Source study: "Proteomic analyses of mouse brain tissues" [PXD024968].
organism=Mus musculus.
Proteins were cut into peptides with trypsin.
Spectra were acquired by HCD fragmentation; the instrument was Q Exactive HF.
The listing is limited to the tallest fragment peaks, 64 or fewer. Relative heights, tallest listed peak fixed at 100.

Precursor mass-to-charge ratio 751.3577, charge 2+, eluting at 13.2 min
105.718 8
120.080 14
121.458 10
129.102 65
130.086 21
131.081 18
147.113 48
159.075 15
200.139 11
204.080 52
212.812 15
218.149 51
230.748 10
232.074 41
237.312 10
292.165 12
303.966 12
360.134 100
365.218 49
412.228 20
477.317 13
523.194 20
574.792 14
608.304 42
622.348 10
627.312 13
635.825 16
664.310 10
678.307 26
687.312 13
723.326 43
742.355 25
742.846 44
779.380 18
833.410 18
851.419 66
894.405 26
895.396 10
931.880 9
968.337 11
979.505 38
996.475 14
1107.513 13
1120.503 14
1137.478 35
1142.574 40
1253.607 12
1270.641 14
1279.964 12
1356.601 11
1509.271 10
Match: C(cam)AQYKKDGADFAK, probability 0.99
Molecular formula: C65H100N18O21S
Calculated monoisotopic mass: 1500.7031 Da
Precursor error: -1.5 ppm
Matched intensity: 77%
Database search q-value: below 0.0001
Annotated peaks:
  120.08 F immonium
  129.10 y1-H2O
  130.09 y1-NH3
  147.11 y1
  200.14 y2-H2O
  204.08 a2
  218.15 y2
  232.07 b2
  292.17 internal-YK
  360.13 b3
  365.22 y3
  523.19 b4
  608.30 y6
  627.31 y11-NH3²⁺
  635.83 y11²⁺
  678.31 b12²⁺
  723.33 y7
  742.36 parent-H2O²⁺
  742.85 parent-NH3²⁺
  779.38 b6
  833.41 y8-H2O
  851.42 y8
  894.41 b7
  979.51 y9
  1137.48 b10
  1142.57 y10
  1253.61 y11-NH3
  1270.64 y11